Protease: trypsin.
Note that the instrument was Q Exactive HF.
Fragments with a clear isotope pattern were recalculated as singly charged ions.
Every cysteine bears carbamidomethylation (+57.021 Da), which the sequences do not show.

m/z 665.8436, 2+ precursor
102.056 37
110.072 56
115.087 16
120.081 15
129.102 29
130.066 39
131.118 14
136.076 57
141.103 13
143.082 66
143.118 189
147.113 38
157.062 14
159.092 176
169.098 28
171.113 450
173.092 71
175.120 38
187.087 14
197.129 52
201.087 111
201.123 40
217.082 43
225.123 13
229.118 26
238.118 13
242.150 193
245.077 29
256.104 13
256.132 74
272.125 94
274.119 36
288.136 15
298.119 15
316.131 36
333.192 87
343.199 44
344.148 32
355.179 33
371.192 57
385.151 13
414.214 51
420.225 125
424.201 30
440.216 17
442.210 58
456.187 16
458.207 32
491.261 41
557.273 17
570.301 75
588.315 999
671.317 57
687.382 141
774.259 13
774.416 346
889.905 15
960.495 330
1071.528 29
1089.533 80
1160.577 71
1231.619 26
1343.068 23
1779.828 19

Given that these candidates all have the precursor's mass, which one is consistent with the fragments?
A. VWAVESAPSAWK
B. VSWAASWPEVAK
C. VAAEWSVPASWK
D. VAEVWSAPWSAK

The answer is VAAEWSVPASWK, option C.

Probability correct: 99%
Matched peaks: 102.056: imm(E); 115.087: int. AA-CO; 129.102: y1-H2O; 141.103: int. PA-CO; 143.082: int. AA; 143.118: a2; 147.113: y1; 159.092: imm(W); 169.098: int. PA; 171.113: b2; 173.092: int. AE-CO; 197.129: int. VP; 201.087: int. AE; 238.118: int. PAS-H2O; 242.150: b3; 256.132: int. PAS; 272.125: int. AAE; 274.119: int. WS; 288.136: int. EW-CO; 298.119: int. EW-H2O; 316.131: int. EW; 333.192: y2; 343.199: a4; 371.192: b4; 420.225: y3; 442.210: int. PASW; 458.207: int. AAEW; 491.261: y4; 557.273: b5; 570.301: y5-H2O; 588.315: y5; 687.382: y6; 774.416: y7; 960.495: y8; 1071.528: y9-H2O; 1089.533: y9; 1160.577: y10; 1231.619: y11